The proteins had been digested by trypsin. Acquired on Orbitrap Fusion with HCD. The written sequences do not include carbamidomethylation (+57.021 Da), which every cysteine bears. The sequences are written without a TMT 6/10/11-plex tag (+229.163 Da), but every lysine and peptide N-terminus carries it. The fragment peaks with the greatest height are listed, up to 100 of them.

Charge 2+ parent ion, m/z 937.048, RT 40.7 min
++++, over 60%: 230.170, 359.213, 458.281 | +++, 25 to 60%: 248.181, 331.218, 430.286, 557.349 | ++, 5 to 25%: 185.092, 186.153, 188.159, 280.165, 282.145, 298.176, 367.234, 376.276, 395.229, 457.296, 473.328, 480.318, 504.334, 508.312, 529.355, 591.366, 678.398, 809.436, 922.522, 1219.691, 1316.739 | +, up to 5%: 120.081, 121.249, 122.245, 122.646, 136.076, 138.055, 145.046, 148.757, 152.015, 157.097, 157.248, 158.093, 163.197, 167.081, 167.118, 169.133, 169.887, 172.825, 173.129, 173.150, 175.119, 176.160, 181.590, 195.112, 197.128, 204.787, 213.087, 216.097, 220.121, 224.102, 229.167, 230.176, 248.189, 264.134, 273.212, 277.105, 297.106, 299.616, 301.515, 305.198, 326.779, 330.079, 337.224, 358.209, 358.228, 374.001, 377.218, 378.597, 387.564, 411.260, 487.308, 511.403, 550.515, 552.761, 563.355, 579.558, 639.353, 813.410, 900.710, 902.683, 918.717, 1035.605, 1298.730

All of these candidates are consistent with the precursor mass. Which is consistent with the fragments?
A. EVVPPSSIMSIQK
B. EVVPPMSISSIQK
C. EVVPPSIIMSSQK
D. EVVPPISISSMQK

Candidate C: EVVPPSIIMSSQK. Totals of matched b and y ions: 8 for A, 7 for B, 12 for C and 9 for D.

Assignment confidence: secure, 99%
Fragment matches: y1 at 376.276, y2 at 504.334, y3 at 591.366, y4 at 678.398, y5 at 809.436, y6 at 922.522, y7 at 1035.605, y9 at 1219.691, y10 at 1316.739, b1 at 359.213, b2 at 458.281, b3 at 557.349, y2-NH3 at 487.308, y10-H2O at 1298.730, a1 at 331.218, a2 at 430.286, a3 at 529.355, int. PS-CO at 157.097, int. PS-H2O at 167.081, int. PP-CO at 167.118, int. VP-CO at 169.133, int. PS at 185.092, int. PP at 195.112, int. VP at 197.128, int. SQ at 216.097, int. PPS-H2O at 264.134, int. PSI-H2O at 280.165, int. PPS at 282.145, int. PSI at 298.176, int. PPSI at 395.229, int. PSII at 411.260, int. PPSII at 508.312, int. PPSIIM at 639.353, whole tag at 230.170